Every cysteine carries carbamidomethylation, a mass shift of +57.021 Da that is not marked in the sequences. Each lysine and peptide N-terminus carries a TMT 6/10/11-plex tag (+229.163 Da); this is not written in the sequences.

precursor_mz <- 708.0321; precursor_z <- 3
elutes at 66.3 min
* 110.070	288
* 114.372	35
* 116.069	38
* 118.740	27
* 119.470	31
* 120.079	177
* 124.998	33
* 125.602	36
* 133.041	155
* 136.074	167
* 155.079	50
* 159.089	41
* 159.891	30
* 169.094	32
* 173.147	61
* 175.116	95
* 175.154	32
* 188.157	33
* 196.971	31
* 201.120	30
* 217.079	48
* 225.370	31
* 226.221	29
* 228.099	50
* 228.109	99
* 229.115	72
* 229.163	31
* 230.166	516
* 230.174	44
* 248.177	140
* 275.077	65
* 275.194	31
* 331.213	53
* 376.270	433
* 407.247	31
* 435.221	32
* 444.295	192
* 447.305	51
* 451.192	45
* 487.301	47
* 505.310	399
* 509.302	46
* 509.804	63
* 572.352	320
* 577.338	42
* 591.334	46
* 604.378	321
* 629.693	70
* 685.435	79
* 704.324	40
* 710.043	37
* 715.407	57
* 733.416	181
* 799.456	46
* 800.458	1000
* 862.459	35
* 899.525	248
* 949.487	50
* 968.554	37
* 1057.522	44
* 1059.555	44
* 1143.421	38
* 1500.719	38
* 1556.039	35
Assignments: 133.041 imm(C(cam)), 201.120 internal LN[+0.9840]-CO, 217.079 internal SE, 229.115 internal LN[+0.9840], 230.166 whole tag, 275.077 internal CN, 331.213 b1, 376.270 y1, 444.295 b2, 487.301 y2-H2O, 505.310 y2, 572.352 b3, 604.378 y3, 685.435 b4, 715.407 y4-H2O, 733.416 y4, 800.458 b5, 862.459 y5, 899.525 b6, 949.487 y6, 1059.555 b7
Proposed peptide: TIQLN[+0.9840]VCNSEEVEK
Estimated confidence: very high, 99%
Runners-up: none
Calculated monoisotopic mass: 2121.1029 Da | Mass error: -13.4 ppm | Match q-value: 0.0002 | Source protein: D-beta-hydroxybutyrate dehydrogenase, mitochondrial (Bdh1, Q80XN0) | Taxon: Mus musculus | Observed mass: 2121.074 Da | Stretches of unproven order: none

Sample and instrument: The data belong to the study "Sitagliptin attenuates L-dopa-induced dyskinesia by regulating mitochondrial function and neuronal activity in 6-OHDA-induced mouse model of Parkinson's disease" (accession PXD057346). Source species: Mus musculus. Experimental condition: run type: fraction series; material: striatum; mixed conditions: vehicle + L-dopa and sitagliptin + L-dopa; fraction: fraction 09. Proteins were subjected to digestion with trypsin. These are HCD spectra acquired on Orbitrap Exploris 240.